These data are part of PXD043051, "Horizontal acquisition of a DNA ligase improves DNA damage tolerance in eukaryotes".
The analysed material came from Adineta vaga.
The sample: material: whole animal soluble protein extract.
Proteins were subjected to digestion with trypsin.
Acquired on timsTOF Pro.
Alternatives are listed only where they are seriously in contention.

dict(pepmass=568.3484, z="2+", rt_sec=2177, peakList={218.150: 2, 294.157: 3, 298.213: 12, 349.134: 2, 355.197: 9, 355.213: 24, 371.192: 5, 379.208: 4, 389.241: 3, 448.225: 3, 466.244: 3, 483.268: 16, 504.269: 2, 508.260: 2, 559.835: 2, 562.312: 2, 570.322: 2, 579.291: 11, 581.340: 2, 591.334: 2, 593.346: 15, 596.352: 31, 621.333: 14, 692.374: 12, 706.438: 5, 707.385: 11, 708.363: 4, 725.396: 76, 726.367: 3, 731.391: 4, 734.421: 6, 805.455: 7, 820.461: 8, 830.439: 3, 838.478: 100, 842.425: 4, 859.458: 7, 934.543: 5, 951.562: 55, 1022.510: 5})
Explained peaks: y_2 (218.150), b_3 (298.213), y_3 (355.213), internal ELQ (371.192), internal LQH (379.208), y_4-NH3 (466.244), y_4 (483.268), parent-NH3++ (559.835), y_5 (596.352), y_6-H2O (707.385), y_6-NH3 (708.363), y_6 (725.396), y_7 (838.478), y_8-NH3 (934.543), y_8 (951.562)
Best hit: ALILELQHAK
Match confidence: 0.99
Chemical formula: C52H90N14O14 | Backbone bonds with an ion: 7 of 9 | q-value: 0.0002 | Neutral mass: 1134.682 Da